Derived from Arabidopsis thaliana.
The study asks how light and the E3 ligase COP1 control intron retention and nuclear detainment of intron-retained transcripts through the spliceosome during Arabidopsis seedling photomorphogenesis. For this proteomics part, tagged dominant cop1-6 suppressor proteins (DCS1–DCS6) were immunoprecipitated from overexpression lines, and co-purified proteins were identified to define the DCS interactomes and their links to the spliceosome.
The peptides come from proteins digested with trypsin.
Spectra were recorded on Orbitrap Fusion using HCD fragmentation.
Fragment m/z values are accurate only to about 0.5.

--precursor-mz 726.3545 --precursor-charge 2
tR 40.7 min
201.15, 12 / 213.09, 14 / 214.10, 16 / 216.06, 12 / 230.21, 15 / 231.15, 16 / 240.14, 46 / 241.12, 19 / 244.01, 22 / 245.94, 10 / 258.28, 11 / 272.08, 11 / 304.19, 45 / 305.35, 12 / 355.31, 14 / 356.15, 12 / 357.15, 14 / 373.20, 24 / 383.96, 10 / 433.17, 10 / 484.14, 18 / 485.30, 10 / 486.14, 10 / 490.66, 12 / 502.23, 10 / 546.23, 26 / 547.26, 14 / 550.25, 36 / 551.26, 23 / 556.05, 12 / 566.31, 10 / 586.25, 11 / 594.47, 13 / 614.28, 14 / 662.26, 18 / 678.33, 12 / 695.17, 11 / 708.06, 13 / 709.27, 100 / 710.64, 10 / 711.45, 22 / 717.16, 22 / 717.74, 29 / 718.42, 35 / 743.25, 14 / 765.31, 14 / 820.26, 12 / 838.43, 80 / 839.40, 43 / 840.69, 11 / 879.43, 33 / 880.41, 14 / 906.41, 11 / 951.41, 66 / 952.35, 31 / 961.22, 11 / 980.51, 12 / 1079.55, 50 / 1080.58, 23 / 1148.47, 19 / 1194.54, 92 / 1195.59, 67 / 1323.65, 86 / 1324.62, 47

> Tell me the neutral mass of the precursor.
1450.694 Da, obtained as 2 × (m/z − 1.00728).

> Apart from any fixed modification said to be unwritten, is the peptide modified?
No modification to report.

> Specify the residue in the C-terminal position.
Arginine [R].

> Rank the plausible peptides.
KEDQLEYLEER 99%

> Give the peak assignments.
[(230.21, "a2"), (240.14, "b2-H2O"), (258.28, "b2"), (304.19, "y2"), (355.31, "y5 2+"), (373.20, "b3"), (433.17, "y3"), (484.14, "b4-NH3"), (546.23, "y4"), (614.28, "b5"), (662.26, "y10 2+"), (709.27, "y5"), (743.25, "b6"), (838.43, "y6"), (839.40, "y6 isotope"), (906.41, "b7"), (951.41, "y7"), (952.35, "y7 isotope"), (1079.55, "y8"), (1080.58, "y8 isotope"), (1148.47, "b9"), (1194.54, "y9"), (1195.59, "y9 isotope"), (1323.65, "y10"), (1324.62, "y10 isotope")]

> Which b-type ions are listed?
b2, b3, b5, b6, b7 and b9.

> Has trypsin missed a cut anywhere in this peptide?
1, namely after K1.